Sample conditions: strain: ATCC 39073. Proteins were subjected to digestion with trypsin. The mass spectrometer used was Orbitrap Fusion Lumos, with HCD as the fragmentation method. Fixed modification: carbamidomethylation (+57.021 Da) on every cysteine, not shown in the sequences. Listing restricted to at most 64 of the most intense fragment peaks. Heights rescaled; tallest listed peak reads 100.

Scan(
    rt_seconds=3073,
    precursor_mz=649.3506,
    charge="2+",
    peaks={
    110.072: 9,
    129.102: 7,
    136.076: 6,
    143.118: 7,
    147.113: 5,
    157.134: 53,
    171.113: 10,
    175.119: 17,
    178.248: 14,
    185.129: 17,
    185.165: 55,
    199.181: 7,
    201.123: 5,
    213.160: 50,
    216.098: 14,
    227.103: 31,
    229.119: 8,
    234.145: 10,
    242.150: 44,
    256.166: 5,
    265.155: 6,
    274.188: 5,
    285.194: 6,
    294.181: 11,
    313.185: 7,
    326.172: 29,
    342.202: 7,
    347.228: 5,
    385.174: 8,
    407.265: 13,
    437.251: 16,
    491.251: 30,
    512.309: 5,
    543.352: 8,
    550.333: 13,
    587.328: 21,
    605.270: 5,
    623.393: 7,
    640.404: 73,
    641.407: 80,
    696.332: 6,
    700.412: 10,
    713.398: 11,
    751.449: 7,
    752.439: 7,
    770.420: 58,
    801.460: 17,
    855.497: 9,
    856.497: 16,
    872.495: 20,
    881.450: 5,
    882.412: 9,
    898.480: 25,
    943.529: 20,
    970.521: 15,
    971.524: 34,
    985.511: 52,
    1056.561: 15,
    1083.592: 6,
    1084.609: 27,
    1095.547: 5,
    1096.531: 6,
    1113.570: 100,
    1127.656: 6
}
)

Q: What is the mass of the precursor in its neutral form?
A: Subtract 1.00728 from the m/z and multiply the result by 2: 1296.687 Da.

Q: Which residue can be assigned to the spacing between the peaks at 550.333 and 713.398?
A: Subtraction gives 163.065, which matches the residue mass of tyrosine (Y) (163.063).

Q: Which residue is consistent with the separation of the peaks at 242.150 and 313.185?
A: Observed 71.035, residue mass 71.037, matched to alanine (A).

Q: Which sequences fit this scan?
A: AIGASQGYIYVR, 99%

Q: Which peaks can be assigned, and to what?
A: imm(Y) at 136.076; a2 at 157.134; y1 at 175.119; b2 at 185.129; GAS internal at 216.098; b3 at 242.150; y2 at 274.188; a4 at 285.194; b4 at 313.185; y3 at 437.251; y4 at 550.333; y5 at 713.398; y6 at 770.420; y7-NH3 at 881.450; y7 at 898.480; y8 at 985.511; y10 at 1113.570

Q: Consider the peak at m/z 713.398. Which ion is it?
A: m/z 713.398 is labelled y5, which refers to the last 5 residues (YIYVR), charge 1+.

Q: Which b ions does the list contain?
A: b2, b3 and b4.

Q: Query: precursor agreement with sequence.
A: theoretical_mz=649.3486; error=+3.1 ppm.